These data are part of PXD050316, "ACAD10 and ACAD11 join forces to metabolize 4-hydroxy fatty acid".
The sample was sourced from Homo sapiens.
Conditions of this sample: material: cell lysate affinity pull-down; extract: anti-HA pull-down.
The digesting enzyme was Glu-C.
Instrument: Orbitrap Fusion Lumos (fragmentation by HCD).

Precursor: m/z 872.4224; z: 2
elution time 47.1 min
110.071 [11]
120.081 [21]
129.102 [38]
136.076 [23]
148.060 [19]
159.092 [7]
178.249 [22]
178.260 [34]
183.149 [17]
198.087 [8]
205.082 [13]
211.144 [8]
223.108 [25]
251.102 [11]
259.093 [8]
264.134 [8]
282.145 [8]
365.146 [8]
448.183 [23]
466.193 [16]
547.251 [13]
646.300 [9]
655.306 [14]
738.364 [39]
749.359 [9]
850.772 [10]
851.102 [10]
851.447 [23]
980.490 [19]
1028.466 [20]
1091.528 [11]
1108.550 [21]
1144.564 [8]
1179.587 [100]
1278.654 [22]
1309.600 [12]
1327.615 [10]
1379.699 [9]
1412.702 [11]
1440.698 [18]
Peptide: SYNTVAQELPTTLVGE + a sodium ion in place of a proton (+21.982 Da) (site open) [very likely, 90%]
Protein match: Protein SON (SON, P18583)
Marked peaks:
y1 148.06
y2 205.08
y9 980.49
y10 1108.55
y11 1179.59
y12 1278.65
y13 1379.70
b2 251.10
b3 365.15
b4 466.19
b9 1028.47
b12 1327.62
b13 1440.70
y10-NH3 1091.53
b4-H2O 448.18
b5-H2O 547.25
b12-H2O 1309.60
a2 223.11
a13 1412.70
internal LP-CO 183.15
internal LP 211.14
imm Y 136.08